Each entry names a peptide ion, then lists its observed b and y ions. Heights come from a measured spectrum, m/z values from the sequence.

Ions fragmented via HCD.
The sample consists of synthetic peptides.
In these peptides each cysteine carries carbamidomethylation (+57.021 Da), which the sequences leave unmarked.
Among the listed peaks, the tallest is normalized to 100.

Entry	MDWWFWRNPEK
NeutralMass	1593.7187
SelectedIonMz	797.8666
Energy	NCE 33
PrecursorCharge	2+
147.11 [23.0] = y1
247.07 [24.0] = b2
276.16 [4.0] = y2
373.21 [26.0] = y3
433.15 [55.0] = b3
487.25 [10.0] = y4
488.75 [3.0] = y7²⁺
581.79 [22.0] = y8²⁺
611.77 [3.0] = b8²⁺
619.23 [11.0] = b4
643.35 [32.0] = y5
660.29 [3.0] = b9²⁺
674.83 [69.0] = y9²⁺
732.35 [15.0] = y10²⁺
766.30 [6.0] = b5
829.43 [65.0] = y6
952.38 [2.0] = b6
976.50 [100.0] = y7
1108.48 [10.0] = b7
1162.58 [52.0] = y8
1222.53 [28.0] = b8
1348.66 [9.0] = y9
1448.62 [14.0] = b10
1463.69 [6.0] = y10

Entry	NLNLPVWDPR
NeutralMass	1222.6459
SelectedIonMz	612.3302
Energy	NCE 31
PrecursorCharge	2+
175.12 [3.0] = y1
228.13 [49.0] = b2
272.17 [100.0] = y2
342.18 [31.0] = b3
385.20 [3.0] = y6²⁺
387.20 [1.0] = y3
455.26 [10.0] = b4
573.28 [3.0] = y4
672.35 [3.0] = y5
769.40 [83.0] = y6
882.48 [13.0] = y7
996.53 [27.0] = y8

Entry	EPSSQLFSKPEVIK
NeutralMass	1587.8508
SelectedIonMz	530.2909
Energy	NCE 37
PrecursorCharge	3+
147.11 [40.0] = y1
227.10 [24.0] = b2
260.20 [22.0] = y2
293.18 [9.0] = y5²⁺
359.27 [15.0] = y3
400.75 [3.0] = y7²⁺
474.28 [14.0] = y8²⁺
488.31 [3.0] = y4
530.82 [8.0] = y9²⁺
585.36 [100.0] = y5
594.85 [2.0] = y10²⁺
638.37 [6.0] = y11²⁺
681.89 [9.0] = y12²⁺
713.46 [11.0] = y6
800.49 [40.0] = y7
947.56 [31.0] = y8
1004.50 [3.0] = b9
1060.64 [12.0] = y9

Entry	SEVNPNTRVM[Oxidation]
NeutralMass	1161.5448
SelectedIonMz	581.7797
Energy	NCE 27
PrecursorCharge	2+
166.05 [15.0] = y1
217.08 [48.0] = b2
265.12 [2.0] = y2
316.15 [19.0] = b3
367.19 [25.0] = y6²⁺
421.22 [3.0] = y3
424.21 [10.0] = y7²⁺
430.19 [12.0] = b4
473.74 [6.0] = y8²⁺
499.26 [2.0] = b9²⁺
522.27 [4.0] = y4
636.31 [5.0] = y5
733.37 [100.0] = y6
847.41 [40.0] = y7
898.44 [2.0] = b8
946.48 [14.0] = y8
997.51 [5.0] = b9

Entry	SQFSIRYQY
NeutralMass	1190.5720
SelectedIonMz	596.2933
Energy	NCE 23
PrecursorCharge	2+
182.08 [9.0] = y1
216.10 [74.0] = b2
310.14 [3.0] = y2
363.17 [12.0] = b3
441.73 [1.0] = b7²⁺
473.20 [3.0] = y3
488.75 [4.0] = y7²⁺
505.76 [13.0] = b8²⁺
552.78 [2.0] = y8²⁺
629.30 [14.0] = y4
719.38 [7.0] = b6
742.39 [11.0] = y5
829.42 [42.0] = y6
882.45 [6.0] = b7
976.49 [100.0] = y7
1010.51 [9.0] = b8

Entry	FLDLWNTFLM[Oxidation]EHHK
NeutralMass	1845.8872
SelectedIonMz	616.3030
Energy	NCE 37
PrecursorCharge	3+
147.11 [50.0] = y1
261.16 [76.0] = b2
284.17 [74.0] = y2
376.19 [100.0] = b3
405.70 [2.0] = y6²⁺
421.23 [58.0] = y3
479.23 [8.0] = y7²⁺
489.27 [10.0] = b4
529.76 [11.0] = y8²⁺
550.27 [29.0] = y4
586.78 [18.0] = y9²⁺
675.35 [4.0] = b5
679.82 [19.0] = y10²⁺
697.31 [51.0] = y5
736.36 [4.0] = y11²⁺
793.87 [8.0] = y12²⁺
810.39 [61.0] = y6
890.44 [3.0] = b7
957.46 [61.0] = y7
1058.51 [48.0] = y8
1172.55 [52.0] = y9
1358.63 [8.0] = y10

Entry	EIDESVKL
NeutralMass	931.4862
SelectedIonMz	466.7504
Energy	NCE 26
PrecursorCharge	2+
132.10 [21.0] = y1
243.13 [12.0] = b2
260.20 [53.0] = y2
345.69 [10.0] = y6²⁺
359.27 [10.0] = y3
446.30 [48.0] = y4
575.34 [27.0] = y5
690.37 [100.0] = y6
803.45 [3.0] = y7

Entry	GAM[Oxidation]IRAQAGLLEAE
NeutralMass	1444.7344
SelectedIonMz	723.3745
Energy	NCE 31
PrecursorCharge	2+
148.06 [50.0] = y1
219.10 [65.0] = y2
276.10 [13.0] = b3
348.14 [13.0] = y3
436.72 [21.0] = b9²⁺
493.27 [46.0] = b10²⁺
545.29 [8.0] = b5
549.81 [16.0] = b11²⁺
614.33 [8.0] = b12²⁺
616.32 [4.0] = b6
744.38 [17.0] = b7
815.42 [18.0] = b8
872.44 [40.0] = b9
985.52 [100.0] = b10
1057.56 [4.0] = y10
1098.61 [40.0] = b11
1227.65 [25.0] = b12

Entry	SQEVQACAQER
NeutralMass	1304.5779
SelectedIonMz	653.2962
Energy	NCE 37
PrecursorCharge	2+
175.12 [23.0] = y1
216.10 [100.0] = b2
304.16 [7.0] = y2
332.15 [1.0] = y5²⁺
345.14 [61.0] = b3
432.22 [9.0] = y3
444.21 [6.0] = b4
503.26 [18.0] = y4
643.30 [2.0] = b6
663.29 [33.0] = y5
734.33 [63.0] = y6
862.38 [79.0] = y7
961.45 [42.0] = y8
1090.49 [43.0] = y9

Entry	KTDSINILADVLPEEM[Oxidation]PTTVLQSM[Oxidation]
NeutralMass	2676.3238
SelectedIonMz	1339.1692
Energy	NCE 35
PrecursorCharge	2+
166.05 [28.0] = y1
230.15 [2.0] = b2
253.09 [100.0] = y2
345.18 [7.0] = b3
381.14 [41.0] = y3
432.21 [4.0] = b4
494.23 [54.0] = y4
545.29 [19.0] = b5
593.30 [14.0] = y5
659.34 [20.0] = b6
694.34 [6.0] = y6
755.41 [12.0] = b14²⁺
772.42 [51.0] = b7
885.50 [41.0] = b8
892.44 [43.0] = y8
893.45 [21.0] = b16²⁺
956.54 [32.0] = b9
1039.48 [5.0] = y9
1071.57 [33.0] = b10
1170.64 [50.0] = b11
1283.72 [71.0] = b12
1394.62 [19.0] = y12
1509.82 [2.0] = b14

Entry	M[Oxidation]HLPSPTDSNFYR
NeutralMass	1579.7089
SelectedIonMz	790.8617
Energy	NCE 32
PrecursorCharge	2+
175.12 [2.0] = y1
285.10 [50.0] = b2
398.19 [45.0] = b3
500.23 [2.0] = y8²⁺
582.27 [2.0] = b5
648.81 [2.0] = y11²⁺
686.33 [12.0] = y5
999.45 [8.0] = y8
1086.49 [4.0] = y9
1183.54 [100.0] = y10
1296.62 [14.0] = y11

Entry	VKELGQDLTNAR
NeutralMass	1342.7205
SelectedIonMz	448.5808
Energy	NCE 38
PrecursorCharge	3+
175.12 [41.0] = y1
228.17 [10.0] = b2
246.16 [17.0] = y2
357.21 [16.0] = b3
360.20 [35.0] = y3
461.25 [100.0] = y4
470.30 [4.0] = b4
527.32 [3.0] = b5
574.33 [30.0] = y5
689.36 [24.0] = y6
770.40 [11.0] = b7
874.44 [4.0] = y8
987.52 [2.0] = y9